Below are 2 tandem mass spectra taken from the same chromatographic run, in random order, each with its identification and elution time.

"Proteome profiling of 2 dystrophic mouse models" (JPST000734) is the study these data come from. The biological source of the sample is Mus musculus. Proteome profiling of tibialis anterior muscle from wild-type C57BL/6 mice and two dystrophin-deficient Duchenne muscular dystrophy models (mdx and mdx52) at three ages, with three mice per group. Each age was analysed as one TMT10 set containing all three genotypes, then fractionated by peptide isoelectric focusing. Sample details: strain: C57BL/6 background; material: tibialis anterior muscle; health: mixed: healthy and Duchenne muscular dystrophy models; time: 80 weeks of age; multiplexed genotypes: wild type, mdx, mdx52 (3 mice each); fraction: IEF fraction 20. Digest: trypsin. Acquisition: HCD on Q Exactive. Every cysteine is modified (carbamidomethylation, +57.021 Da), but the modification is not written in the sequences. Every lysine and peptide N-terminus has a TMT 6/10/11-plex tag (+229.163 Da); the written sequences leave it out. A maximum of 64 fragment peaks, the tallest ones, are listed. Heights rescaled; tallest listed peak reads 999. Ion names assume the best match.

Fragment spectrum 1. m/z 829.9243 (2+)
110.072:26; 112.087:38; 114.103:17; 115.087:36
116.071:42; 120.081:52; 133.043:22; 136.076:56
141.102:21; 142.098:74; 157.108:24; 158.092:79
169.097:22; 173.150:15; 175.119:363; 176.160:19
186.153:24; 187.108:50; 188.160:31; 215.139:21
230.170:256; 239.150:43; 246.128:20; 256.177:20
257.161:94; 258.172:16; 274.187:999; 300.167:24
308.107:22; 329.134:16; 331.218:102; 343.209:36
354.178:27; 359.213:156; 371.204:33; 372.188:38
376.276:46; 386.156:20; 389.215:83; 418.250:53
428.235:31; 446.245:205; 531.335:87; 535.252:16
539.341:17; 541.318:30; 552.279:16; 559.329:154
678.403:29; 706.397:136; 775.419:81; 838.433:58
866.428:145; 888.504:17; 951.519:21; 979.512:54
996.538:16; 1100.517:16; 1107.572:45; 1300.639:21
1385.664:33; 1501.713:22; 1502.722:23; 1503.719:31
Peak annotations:
imm R-NH3 112.087
imm F 120.081
imm C(cam) 133.043
imm Y 136.076
y1-H2O 157.108
y1-NH3 158.092
y1 175.119
cleaved tag 230.170
y2-H2O 256.177
y2-NH3 257.161
y2 274.187
internal-FC 308.107
a1 331.218
b1 359.213
y3-H2O 371.204
y3-NH3 372.188
y3 389.215
a2 418.250
b2-H2O 428.235
b2 446.245
a3 531.335
y4-NH3 535.252
b3-H2O 541.318
y4 552.279
b3 559.329
a4 678.403
b4 706.397
a5 838.433
b5 866.428
a6 951.519
b6 979.512
y8 1100.517
b7 1107.572
y10 1300.639
b9 1385.664
ID: ESIFCIQYN[Deamidated]VR
Probability correct: 99%
tR = 53.0 min

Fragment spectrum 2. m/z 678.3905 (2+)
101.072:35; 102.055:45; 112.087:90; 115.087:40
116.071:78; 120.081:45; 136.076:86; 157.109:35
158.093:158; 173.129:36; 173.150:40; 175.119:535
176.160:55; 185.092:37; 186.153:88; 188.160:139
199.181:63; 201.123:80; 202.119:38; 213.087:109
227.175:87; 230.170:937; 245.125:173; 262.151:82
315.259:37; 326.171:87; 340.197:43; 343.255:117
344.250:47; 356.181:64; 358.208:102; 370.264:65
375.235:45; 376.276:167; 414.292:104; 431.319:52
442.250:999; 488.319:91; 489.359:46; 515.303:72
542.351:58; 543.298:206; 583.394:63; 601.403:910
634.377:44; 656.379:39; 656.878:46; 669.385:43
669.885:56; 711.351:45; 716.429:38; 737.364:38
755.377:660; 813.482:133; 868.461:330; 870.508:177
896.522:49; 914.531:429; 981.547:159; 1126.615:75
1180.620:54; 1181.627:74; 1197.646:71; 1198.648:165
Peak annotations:
imm R-NH3 112.087
y1-H2O 157.109
y1-NH3 158.093
internal-LS-CO 173.129
y1 175.119
internal-PD-CO 185.092
internal-IL-CO 199.181
internal-LS 201.123
internal-PD 213.087
internal-IL 227.175
cleaved tag 230.170
y2-NH3 245.125
y2 262.151
internal-PDI 326.171
y3-NH3 358.208
y3 375.235
b2 442.250
y4 488.319
a3 515.303
b3 543.298
y5-H2O 583.394
y5 601.403
p-H2O 2+ 669.385
p-H2O 2+ iso1 669.885
y6 716.429
b5-H2O 737.364
b5 755.377
y7 813.482
b6 868.461
y8-H2O 896.522
y8 914.531
b7 981.547
ID: PDTPDILLSR
Probability correct: 99%
tR = 47.6 min